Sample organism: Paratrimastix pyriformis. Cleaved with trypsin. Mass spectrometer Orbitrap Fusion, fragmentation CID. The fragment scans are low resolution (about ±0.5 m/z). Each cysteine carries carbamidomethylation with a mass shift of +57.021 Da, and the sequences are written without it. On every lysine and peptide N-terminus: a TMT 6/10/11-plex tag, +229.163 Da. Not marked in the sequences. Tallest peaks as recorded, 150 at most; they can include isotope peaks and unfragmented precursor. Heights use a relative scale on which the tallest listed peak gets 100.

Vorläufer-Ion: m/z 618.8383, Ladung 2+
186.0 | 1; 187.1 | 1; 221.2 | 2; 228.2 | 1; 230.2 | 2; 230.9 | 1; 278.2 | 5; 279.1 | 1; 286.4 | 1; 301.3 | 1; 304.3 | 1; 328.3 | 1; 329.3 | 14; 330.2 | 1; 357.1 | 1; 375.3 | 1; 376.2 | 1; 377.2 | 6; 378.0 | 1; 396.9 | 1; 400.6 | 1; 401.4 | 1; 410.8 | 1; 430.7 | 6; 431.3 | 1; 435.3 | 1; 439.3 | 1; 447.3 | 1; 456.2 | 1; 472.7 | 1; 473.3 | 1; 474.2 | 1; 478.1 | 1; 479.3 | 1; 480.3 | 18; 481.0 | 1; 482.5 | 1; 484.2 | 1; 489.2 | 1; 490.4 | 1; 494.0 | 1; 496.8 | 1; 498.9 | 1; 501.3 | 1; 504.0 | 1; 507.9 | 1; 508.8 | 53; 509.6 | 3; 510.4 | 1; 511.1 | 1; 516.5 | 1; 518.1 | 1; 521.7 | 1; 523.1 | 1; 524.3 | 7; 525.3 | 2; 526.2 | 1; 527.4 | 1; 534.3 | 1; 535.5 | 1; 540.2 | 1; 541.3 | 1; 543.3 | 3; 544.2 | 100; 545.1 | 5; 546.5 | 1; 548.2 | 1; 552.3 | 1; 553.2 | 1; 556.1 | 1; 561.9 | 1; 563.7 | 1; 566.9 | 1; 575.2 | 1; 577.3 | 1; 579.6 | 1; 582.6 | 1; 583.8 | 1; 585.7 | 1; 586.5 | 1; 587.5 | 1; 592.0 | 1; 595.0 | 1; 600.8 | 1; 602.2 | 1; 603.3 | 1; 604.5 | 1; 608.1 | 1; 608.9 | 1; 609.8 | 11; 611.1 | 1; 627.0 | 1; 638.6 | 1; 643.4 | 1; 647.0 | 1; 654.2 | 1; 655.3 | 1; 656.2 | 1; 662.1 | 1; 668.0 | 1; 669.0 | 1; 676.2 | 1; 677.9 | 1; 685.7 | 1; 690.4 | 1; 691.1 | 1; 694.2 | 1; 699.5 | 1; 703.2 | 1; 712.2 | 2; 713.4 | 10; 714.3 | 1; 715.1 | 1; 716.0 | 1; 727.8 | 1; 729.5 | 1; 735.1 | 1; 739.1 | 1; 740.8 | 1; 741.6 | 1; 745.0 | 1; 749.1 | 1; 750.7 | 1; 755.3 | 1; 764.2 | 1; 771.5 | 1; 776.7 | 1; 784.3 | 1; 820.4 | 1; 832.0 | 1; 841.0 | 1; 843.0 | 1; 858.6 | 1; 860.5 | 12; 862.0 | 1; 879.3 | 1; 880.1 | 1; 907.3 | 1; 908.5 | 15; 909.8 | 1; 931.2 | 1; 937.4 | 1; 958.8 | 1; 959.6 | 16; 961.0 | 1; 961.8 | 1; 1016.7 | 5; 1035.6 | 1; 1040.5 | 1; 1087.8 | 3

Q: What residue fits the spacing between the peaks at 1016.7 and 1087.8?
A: Here the gap is 71.1, a match for alanine (A) with its residue mass of 71.0.

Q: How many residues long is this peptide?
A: Length: 10 residues.

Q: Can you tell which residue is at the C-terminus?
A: Methionine, symbol M.

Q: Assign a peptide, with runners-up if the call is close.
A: VPVGMFVGAM [0.99]

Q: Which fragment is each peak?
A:
ion	m/z
b7	959.6
y9	908.5
b1	329.3
b6	860.5
p-H2O^2+	609.8
b5	713.4
y5	524.3
y4	377.2
y3	278.2
b8	1016.7
b9	1087.8
y5 13C	525.3
b5 13C	714.3

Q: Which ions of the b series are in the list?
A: b1, b5, b6, b7, b8 and b9.

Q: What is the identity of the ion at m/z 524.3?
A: The peak at m/z 524.3 belongs to y5, i.e. the last 5 residues (FVGAM), charge 1+.

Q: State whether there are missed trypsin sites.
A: No missed cleavages.